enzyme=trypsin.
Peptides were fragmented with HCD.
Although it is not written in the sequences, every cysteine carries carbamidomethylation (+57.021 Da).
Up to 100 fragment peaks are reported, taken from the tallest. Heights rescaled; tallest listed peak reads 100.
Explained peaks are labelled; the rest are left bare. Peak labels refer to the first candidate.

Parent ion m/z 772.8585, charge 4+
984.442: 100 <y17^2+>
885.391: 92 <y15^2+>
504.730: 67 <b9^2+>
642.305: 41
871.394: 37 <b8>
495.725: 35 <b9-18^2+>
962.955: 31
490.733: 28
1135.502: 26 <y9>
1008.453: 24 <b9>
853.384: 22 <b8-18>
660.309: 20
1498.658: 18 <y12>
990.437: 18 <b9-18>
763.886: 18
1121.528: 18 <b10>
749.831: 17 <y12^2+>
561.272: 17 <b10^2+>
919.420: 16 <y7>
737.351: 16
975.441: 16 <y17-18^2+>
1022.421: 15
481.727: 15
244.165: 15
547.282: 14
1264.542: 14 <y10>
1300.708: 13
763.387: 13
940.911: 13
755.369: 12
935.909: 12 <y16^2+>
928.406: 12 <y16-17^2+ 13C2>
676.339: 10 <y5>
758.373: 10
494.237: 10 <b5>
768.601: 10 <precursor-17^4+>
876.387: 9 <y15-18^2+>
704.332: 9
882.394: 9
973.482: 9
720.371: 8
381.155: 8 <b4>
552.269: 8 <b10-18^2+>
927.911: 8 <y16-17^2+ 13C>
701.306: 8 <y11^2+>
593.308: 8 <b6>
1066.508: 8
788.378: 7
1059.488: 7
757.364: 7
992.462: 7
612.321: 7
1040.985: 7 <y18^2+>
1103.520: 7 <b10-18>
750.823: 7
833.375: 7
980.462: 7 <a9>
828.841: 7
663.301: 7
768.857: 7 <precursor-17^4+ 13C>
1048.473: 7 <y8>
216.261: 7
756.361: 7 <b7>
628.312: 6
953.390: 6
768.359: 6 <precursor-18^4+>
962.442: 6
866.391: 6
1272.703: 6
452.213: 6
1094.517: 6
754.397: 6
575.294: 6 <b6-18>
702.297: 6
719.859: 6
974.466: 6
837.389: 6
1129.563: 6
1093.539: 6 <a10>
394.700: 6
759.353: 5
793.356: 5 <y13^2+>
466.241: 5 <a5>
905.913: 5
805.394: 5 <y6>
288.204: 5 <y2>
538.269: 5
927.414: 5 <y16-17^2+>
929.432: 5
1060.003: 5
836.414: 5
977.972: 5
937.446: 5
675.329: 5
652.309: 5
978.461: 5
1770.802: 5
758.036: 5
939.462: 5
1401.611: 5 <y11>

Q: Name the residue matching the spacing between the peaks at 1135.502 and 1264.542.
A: A residue mass of 129.043, that of glutamate (E), matches the observed gap of 129.040.

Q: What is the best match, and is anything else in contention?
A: EGGHIVYDHLPTPSSPHESENEECVRI
Reliability: very high

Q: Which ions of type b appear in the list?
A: b4, b5, b6, b7, b8, b9 and b10.

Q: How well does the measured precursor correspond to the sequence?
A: The calculated value is m/z 772.8571, and the resulting error is +1.8 ppm.